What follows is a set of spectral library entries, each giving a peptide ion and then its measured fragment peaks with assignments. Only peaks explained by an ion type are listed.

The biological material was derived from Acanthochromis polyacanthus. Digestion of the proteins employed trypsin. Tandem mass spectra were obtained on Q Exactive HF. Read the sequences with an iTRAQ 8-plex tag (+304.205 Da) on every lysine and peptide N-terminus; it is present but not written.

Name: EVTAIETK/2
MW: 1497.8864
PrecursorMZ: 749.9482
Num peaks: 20
305.210 33 cleaved tag
406.257 14 a1
434.253 100 b1
451.316 42 y1
505.324 10 a2
533.322 37 b2
552.364 27 y2
616.358 9 b3-H2O
634.368 19 b3
663.387 4 y3-H2O
681.403 17 y3
687.394 9 b4-H2O
705.408 31 b4
794.487 10 y4
818.497 23 b5
865.522 9 y5
947.539 18 b6
966.576 18 y6
1048.584 8 b7
1065.642 16 y7
Chance of being right: 99%

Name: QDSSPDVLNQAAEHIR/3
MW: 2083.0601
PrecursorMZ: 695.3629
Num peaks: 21
101.071 27 immonium Q
102.055 15 immonium E
110.072 93 immonium H
112.087 8 immonium R-NH3
175.119 89 y1
305.211 45 cleaved tag
312.155 8 int(PDV)
425.263 21 y3
433.267 29 b1
548.295 27 b2
554.305 16 y4
625.344 46 y5
635.329 19 b3
704.354 17 b4-H2O
722.358 46 b4
824.435 24 y7
921.454 7 y8-NH3
934.438 100 b6
938.481 47 y8
1033.502 38 b7
1051.560 19 y9
Chance of being right: 99%

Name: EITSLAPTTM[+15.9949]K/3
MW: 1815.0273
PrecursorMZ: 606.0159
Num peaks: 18
434.254 100 b1
451.317 83 y1
519.343 7 a2
534.351 11 y2-CH4SO
547.335 44 b2
598.352 12 y2
630.373 26 b3-H2O
635.396 23 y3-CH4SO
648.385 12 b3
699.395 34 y3
717.408 85 b4-H2O
735.414 71 b4
800.448 11 y4
830.490 30 b5-H2O
833.496 31 y5-CH4SO
848.505 39 b5
897.494 25 y5
919.536 45 b6
Chance of being right: 99%

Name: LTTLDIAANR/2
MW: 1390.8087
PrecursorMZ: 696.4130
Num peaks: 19
112.087 8 immonium R-NH3
158.092 10 y1-NH3
175.119 94 y1
272.135 16 y2-NH3
305.211 27 cleaved tag
390.298 7 a1
414.211 5 y4-NH3
418.296 73 b1
431.234 16 y4
501.333 6 b2-H2O
519.340 5 b2
527.292 5 y5-NH3
544.320 100 y5
659.344 15 y6
733.472 5 b4
772.428 6 y7
848.501 31 b5
873.479 24 y8
974.526 65 y9
Chance of being right: 99%